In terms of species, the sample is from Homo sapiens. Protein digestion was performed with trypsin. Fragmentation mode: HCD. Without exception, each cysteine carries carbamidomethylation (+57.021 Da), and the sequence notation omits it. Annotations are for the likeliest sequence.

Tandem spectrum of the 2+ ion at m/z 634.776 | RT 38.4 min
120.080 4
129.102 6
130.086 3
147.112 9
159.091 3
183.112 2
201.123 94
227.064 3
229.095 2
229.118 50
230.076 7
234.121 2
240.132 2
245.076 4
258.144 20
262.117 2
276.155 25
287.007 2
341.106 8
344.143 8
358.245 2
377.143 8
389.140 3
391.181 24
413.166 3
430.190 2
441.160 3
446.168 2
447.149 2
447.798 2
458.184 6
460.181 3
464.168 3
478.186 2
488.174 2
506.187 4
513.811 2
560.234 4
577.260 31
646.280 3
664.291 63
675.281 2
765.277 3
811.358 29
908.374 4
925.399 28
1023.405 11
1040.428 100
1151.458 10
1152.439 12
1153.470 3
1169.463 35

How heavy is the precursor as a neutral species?
From (m/z − 1.00728) × 2 we get 1267.537 Da.

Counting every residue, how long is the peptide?
10 amino acid residues.

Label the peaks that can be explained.
147.112 y1, 276.155 y2, 391.181 y3, 577.260 y4, 664.291 y5, 811.358 y6, 925.399 y7, 1040.428 y8, 1169.463 y9, 229.118 b2, 344.143 b3, 458.184 b4, 129.102 y1-H2O, 130.086 y1-NH3, 258.144 y2-H2O, 560.234 y4-NH3, 646.280 y5-H2O, 908.374 y7-NH3, 1023.405 y8-NH3, 1151.458 y9-H2O, 1152.439 y9-NH3, 441.160 b4-NH3, 201.123 a2, 430.190 a4, 227.064 internal-ED-H2O, 230.076 internal-DN, 234.121 internal-NF-CO, 245.076 internal-ED, 262.117 internal-NF, 377.143 internal-DNF, 389.140 internal-SWD, 506.187 internal-EDNF, 120.080 imm. F, 159.091 imm. W

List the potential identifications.
VEDNFSWDEK
How sure: 0.99

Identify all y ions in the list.
y1, y2, y3, y4, y5, y6, y7, y8 and y9.

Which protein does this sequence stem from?
Zinc finger protein 397 (ZNF397, Q8NF99), residues 26 to 35.

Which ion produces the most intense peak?
The peak at m/z 1040.428 is assigned to y8, which represents the last 8 residues (DNFSWDEK), charge 1+.